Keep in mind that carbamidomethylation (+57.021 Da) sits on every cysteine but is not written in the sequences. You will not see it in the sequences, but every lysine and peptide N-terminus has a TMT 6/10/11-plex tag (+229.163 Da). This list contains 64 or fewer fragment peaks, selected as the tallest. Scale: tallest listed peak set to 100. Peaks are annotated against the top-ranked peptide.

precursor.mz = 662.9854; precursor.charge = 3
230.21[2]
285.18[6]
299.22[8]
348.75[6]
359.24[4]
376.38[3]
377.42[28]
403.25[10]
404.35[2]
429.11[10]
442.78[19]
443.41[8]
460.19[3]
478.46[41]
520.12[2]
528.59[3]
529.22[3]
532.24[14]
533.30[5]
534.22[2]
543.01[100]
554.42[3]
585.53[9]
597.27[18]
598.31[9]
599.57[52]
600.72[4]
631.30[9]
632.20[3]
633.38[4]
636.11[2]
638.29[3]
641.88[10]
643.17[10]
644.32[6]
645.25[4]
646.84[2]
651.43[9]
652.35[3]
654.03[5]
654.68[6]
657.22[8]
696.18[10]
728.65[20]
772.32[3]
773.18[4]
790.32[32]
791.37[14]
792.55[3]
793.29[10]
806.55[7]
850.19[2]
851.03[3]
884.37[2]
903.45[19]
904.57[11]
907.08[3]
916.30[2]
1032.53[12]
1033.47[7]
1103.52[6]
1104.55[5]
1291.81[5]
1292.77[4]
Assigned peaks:
| m/z | ion |
|---|---|
| 299.22 | b3 2+ |
| 348.75 | b4 2+ |
| 359.24 | b1 |
| 377.42 | b5 2+ |
| 403.25 | y3 |
| 404.35 | y3 isotope |
| 442.78 | b6 2+ |
| 460.19 | b2 |
| 478.46 | b7 2+ |
| 532.24 | y4 |
| 533.30 | y4 isotope |
| 543.01 | b8 2+ |
| 597.27 | b3 |
| 598.31 | b3 isotope |
| 599.57 | b9 2+ |
| 696.18 | y12 2+ |
| 728.65 | b11 2+ |
| 772.32 | y6-H2O |
| 790.32 | y6 |
| 791.37 | y6 isotope |
| 793.29 | b12 2+ |
| 884.37 | b6 |
| 903.45 | y7 |
| 904.57 | y7 isotope |
| 907.08 | b14 2+ |
| 1032.53 | y8 |
| 1033.47 | y8 isotope |
| 1103.52 | y9 |
| 1104.55 | y9 isotope |
Leading candidate: ETHVGMAELEEENNR
Chance of being right: 99%
Modified residues: only the fixed ones
Precursor mass error: +1.4 ppm
Explained intensity: 73%
Backbone bonds with an ion: 12 of 14
Protein: Exocyst complex component Sec3 PIP2-binding N-terminal domain-containing protein (PAPYR_2571, A0ABQ8US07)
Position in protein: 249-263
Protein's organism: Paratrimastix pyriformis
Stretches of unproven order: none

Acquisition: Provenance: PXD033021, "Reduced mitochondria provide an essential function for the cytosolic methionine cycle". The origin of the sample is Paratrimastix pyriformis. Digestion of the proteins employed trypsin. Spectra were recorded on Orbitrap Fusion using CID fragmentation. Fragments were measured at unit resolution, so match them within 0.5 m/z.